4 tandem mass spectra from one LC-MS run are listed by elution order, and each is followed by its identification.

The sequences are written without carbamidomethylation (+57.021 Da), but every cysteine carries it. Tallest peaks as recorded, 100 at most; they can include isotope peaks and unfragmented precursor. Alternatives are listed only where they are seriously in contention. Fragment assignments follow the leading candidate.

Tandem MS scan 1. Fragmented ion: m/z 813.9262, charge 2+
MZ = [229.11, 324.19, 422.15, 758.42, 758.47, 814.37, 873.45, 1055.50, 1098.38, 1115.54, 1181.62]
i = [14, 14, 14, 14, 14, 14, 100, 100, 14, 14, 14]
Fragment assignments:
758.42,y7
873.45,y8
1115.54,y10
229.11,b2
324.19,b3-H2O
Ranked matches:
#1 EVIAVNQDELGVQGR [0.90]
Explained intensity: 48%; Cleavages seen: 4 of 14

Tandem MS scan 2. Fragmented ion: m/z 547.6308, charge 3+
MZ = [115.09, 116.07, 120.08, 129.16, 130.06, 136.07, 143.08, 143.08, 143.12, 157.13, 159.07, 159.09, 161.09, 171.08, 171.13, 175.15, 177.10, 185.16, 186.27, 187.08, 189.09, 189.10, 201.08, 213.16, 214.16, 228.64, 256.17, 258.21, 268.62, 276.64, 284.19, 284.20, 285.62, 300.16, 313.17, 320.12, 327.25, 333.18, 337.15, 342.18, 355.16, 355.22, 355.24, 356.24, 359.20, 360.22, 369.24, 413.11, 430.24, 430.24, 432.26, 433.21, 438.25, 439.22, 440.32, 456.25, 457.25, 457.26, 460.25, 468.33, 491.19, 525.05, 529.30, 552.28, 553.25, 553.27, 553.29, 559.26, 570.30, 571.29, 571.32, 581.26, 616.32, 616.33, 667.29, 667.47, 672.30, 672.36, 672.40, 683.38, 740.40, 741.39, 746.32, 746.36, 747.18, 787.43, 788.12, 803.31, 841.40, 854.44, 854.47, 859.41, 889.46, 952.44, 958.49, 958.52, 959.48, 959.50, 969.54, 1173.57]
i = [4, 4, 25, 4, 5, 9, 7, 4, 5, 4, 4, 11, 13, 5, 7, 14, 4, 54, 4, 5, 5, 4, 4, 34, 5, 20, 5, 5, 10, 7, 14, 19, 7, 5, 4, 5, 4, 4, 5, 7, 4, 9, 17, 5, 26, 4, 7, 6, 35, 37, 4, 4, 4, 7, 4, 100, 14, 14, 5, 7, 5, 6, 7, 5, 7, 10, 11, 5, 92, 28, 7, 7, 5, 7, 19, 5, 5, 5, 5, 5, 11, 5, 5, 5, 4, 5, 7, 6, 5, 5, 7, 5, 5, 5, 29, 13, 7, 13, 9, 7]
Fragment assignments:
359.20,y3
456.25,y4
228.64,y4^2+
570.30,y5
683.38,y6
740.40,y7
854.44,y8
1173.57,y11
213.16,b2
284.19,b3
355.24,b4
468.33,b5
672.40,b7
787.43,b8
958.49,b10
438.25,y4-H2O
439.22,y4-NH3
552.28,y5-H2O
553.27,y5-NH3
333.18,y6-H2O^2+
952.44,y9-NH3
185.16,a2
440.32,a5
115.09,int(AA-CO)
143.08,int(AA)
256.17,int(IAA)
320.12,int(GFD)
369.24,int(IAAL)
433.21,int(LGFD)
120.08,imm. F
356.24,b4 M+1
457.26,y4 M+1
571.29,y5 M+1
959.48,b10 M+1
959.50,b10 M+1
Ranked matches:
#1 VIAALGFDNGINPPSR [0.99]
Explained intensity: 55%; Cleavages seen: 11 of 15

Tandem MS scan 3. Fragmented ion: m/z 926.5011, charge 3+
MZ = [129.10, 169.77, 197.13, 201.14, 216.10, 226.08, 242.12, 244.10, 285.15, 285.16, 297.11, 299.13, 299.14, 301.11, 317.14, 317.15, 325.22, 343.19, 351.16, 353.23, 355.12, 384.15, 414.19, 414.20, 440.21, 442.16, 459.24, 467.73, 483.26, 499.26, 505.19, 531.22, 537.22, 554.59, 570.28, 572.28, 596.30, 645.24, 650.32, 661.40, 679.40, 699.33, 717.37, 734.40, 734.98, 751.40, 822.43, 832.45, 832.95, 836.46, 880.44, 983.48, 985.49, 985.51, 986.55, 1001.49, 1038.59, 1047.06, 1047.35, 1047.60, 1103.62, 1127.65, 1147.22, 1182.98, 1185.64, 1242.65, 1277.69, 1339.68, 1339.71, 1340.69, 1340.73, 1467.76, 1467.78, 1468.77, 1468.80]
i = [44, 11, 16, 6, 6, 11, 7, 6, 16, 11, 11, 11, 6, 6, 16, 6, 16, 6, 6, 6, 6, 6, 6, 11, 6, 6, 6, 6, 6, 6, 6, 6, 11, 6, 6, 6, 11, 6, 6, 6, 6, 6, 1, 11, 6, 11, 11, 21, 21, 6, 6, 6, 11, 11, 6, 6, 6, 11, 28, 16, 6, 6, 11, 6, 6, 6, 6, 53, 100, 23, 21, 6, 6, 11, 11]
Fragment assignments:
751.40,y7
822.43,y8
985.51,y9
1185.64,y11
1242.65,y12
1339.71,y13
1467.78,y14
734.40,y14^2+
832.45,y16^2+
1047.06,y20^2+
1103.62,y21^2+
285.15,b3
414.20,b4
572.28,b6
1001.49,b10
1038.59,y20-NH3^2+
983.48,b10-H2O
216.10,int(GAS)
299.14,int(SQT-H2O)
301.11,int(GNE)
317.14,int(SQT)
325.22,int(PVK)
832.95,y16^2+ M+1
1340.69,y13 M+1
1340.73,y13 M+1
Ranked matches:
#1 LGNEASISQTIPVKPGSLYALTFGASR [0.99]
Explained intensity: 43%; Cleavages seen: 13 of 26

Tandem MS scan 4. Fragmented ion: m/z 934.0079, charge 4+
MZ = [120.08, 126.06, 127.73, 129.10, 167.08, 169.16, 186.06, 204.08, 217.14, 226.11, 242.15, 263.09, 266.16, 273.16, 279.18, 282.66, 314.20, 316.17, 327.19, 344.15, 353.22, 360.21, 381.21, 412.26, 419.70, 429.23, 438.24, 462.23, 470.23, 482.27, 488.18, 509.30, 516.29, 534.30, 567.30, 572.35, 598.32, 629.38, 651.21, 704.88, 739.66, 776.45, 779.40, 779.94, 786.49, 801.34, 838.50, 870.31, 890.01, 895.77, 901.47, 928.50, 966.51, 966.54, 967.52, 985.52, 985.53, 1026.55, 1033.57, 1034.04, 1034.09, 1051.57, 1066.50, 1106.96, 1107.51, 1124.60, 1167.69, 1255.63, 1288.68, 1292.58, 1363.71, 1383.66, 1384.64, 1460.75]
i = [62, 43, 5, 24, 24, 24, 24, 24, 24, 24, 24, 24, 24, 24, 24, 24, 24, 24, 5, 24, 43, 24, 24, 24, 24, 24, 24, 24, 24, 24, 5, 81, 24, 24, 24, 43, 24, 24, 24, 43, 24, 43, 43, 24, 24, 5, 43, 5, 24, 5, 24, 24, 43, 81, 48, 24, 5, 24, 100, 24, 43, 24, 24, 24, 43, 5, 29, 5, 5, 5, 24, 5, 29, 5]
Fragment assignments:
516.29,y6
629.38,y7
776.45,y8
1363.71,y14
1460.75,y15
779.40,y16^2+
1033.57,y21^2+
381.21,b4
567.30,b6
966.54,b10
1288.68,y13-H2O
167.08,b2-H2O
266.16,b3-H2O
353.22,a4
509.30,int(PPSVK)
120.08,imm. F
967.52,b10 M+1
Ranked matches:
#1 SPVPSVTAVQVENVLFPPSVKPPGSTNDLFLGGAGVR [0.90]
Explained intensity: 34%; Cleavages seen: 10 of 36

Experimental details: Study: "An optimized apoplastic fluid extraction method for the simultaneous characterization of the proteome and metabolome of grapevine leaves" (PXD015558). The analysed material came from Vitis vinifera. Recorded for this sample: material: leaf apoplastic fluid; extract: apoplastic proteins, methanol/ammonium acetate precipitated, in-gel trypsin digest. Peptides were produced with trypsin as the protease. Source instrument: TripleTOF 6600.